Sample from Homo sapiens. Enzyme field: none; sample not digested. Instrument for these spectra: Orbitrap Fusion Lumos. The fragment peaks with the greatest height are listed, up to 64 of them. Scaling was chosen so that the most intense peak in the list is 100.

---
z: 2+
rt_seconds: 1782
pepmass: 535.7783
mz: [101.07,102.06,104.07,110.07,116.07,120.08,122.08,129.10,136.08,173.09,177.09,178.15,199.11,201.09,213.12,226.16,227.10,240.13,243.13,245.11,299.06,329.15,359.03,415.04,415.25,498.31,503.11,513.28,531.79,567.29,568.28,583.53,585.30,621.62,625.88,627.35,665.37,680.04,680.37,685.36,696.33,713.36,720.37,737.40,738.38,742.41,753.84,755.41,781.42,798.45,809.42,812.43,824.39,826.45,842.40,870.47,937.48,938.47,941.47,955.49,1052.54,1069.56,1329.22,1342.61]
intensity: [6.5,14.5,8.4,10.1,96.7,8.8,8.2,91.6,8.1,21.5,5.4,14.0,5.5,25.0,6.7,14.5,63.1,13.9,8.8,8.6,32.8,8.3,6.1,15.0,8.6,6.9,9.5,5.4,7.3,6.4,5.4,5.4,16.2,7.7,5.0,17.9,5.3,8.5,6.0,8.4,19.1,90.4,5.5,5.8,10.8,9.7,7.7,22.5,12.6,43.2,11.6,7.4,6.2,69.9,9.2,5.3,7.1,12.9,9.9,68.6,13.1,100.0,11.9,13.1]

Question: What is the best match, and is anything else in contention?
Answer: AEQKQQIEP - 99%

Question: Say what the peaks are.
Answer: Imm-Q (101.07) | Imm-E (102.06) | y1 (116.07) | a2 (173.09) | b2 (201.09) | y2-18 (227.10) | internal IE (243.13) | y2 (245.11) | b3 (329.15) | internal KQQI (498.31) | internal QKQQ (513.28) | b5-18 (567.29) | b5-17 (568.28) | b5 (585.30) | a6 (685.36) | b6-17 (696.33) | b6 (713.36) | y6 (742.41) | a7 (798.45) | b7-17 (809.42) | b7 (826.45) | y7 (870.47) | b8-18 (937.48) | b8-17 (938.47) | b8 (955.49)

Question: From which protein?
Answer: EEF1A lysine methyltransferase 1 (EEF1AKMT1, Q8WVE0), residues 25 to 33.

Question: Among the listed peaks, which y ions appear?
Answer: y1, y2, y6 and y7.

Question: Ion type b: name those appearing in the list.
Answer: b2, b3, b5, b6, b7 and b8.